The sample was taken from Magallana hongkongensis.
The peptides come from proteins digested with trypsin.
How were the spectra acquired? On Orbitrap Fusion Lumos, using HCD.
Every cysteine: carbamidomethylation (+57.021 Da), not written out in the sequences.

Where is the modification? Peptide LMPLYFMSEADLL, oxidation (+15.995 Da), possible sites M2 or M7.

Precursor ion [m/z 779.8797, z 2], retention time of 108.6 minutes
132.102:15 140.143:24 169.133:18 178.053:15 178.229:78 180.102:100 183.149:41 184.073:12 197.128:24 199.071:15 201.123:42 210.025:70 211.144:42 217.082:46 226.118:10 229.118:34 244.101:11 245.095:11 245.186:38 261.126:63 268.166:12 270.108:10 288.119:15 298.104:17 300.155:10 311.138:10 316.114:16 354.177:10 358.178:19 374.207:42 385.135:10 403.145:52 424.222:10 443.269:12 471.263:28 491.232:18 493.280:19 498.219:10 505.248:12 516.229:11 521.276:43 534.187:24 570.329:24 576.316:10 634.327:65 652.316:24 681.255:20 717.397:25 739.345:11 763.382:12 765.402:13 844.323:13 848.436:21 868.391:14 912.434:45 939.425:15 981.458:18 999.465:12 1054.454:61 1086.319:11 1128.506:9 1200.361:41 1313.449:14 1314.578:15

It is M2, and not M7, that fits b2 at 261.126, b4 at 471.263 and b5 at 634.327. Assigned site M2: LM(+15.99)PLYFMSEADLL.

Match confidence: firm
Fragment annotation: {"634.327": "b5", "261.126": "b2", "403.145": "internal-SEAD", "912.434": "b7", "521.276": "internal-PLYF", "374.207": "internal-PLY", "245.186": "y2", "471.263": "b4", "717.397": "b6-CH4SO", "652.316": "internal-PLYFM", "197.128": "b2-CH4SO", "570.329": "b5-CH4SO", "848.436": "b7-CH4SO", "358.178": "b3", "981.458": "b8-H2O", "298.104": "internal-EAD-H2O", "316.114": "internal-EAD", "1314.578": "b11", "288.119": "internal-SEA", "132.102": "y1", "443.269": "a4", "763.382": "b6-H2O", "999.465": "b8", "739.345": "internal-PLYFMS", "300.155": "internal-ADL", "270.108": "internal-SEA-H2O", "424.222": "internal-LYF", "1128.506": "b9"}